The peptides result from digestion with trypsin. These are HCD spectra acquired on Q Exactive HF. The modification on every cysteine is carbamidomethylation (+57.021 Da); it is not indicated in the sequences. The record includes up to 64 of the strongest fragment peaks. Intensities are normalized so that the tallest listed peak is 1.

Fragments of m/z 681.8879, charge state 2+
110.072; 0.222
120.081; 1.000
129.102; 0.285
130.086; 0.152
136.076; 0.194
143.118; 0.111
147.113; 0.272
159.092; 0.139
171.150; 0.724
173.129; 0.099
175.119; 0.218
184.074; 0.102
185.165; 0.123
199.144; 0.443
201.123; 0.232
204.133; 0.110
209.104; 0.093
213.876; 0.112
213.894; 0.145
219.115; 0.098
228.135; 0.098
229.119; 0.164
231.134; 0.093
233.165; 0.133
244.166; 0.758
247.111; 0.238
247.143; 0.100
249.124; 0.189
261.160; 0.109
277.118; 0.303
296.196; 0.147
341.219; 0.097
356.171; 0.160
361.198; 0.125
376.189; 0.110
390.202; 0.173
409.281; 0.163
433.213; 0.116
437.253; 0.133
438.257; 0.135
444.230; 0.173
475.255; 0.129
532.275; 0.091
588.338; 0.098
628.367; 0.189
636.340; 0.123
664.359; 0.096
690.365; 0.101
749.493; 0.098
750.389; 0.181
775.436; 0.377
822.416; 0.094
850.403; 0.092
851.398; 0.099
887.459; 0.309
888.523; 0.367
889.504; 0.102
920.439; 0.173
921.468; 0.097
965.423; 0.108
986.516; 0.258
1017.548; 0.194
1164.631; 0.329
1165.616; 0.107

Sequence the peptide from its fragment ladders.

The precursor ion at m/z 681.8879 carries charge 2+, so its neutral mass is 1361.761 Da.

With water plus a proton (19.018) as the starting point, the y ladder from the C-terminus reads:
y1 147.113: +128.095 = K
y2 244.166: +97.053 = P
y? 628.367: +384.201 = a gap, not read here
y? 775.436: +147.069 = F
y? 888.523: +113.087 = L/I
y? 1017.548: +129.025 = E
y? 1164.631: +147.083 = F
Step from the final y ion to the whole peptide (MH+): 198.14 = perhaps V + V

b series (read from the N-terminus; start 1.007, a proton):
b2 199.144: +198.137 = perhaps V + V
b4 475.255: +276.111 = possibly E + F (order not shown)
b5 588.338: +113.083 = L/I
b? 921.468: +333.130 = possibly F + W, or M(+15.99) + W (order not shown)

Between the cleavages of b 921.468 and y 628.367, by the precursor mass: 186.06 = possibly A + D, or E + G (order not shown)
Between the cleavages of b 921.468 and y 244.166, by the precursor mass: 198.14 = perhaps V + V

Reading, N- to C-terminus: [gap 198.137]FELF[gap 186.06][gap 198.14]PK (unresolved stretches are given as masses). Any L could be I.

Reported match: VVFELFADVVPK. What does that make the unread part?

- VV: calculated 198.137, observed 198.137
- AD: calculated 186.064, observed 186.06
- VV: calculated 198.137, observed 198.14
Whole peptide: calculated 1361.759 Da, measured 1361.761.

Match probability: 0.99
Annotation: 120.08 [F immonium], 129.10 [y(1)-H2O], 130.09 [y(1)-NH3], 147.11 [y(1)], 171.15 [a(2)], 199.14 [b(2)], 219.12 [int FA], 233.17 [int LF-CO], 244.17 [y(2)], 247.14 [int VF], 249.12 [int FE-CO], 261.16 [int LF], 277.12 [int FE], 296.20 [int VVP], 376.19 [int VFE], 390.20 [int FEL], 475.26 [b(4)], 588.34 [b(5)], 628.37 [y(6)], 775.44 [y(7)], 888.52 [y(8)], 921.47 [b(8)], 1017.55 [y(9)], 1164.63 [y(10)]
Probably co-isolated: LPVVIGGLLDVDCSEDVIK, 3+, precursor 681.04. Ions: 409.28 [b(4)], 690.37 [y(6)], 749.49 [b(8)], 850.40 [y(7)], 965.42 [y(8)]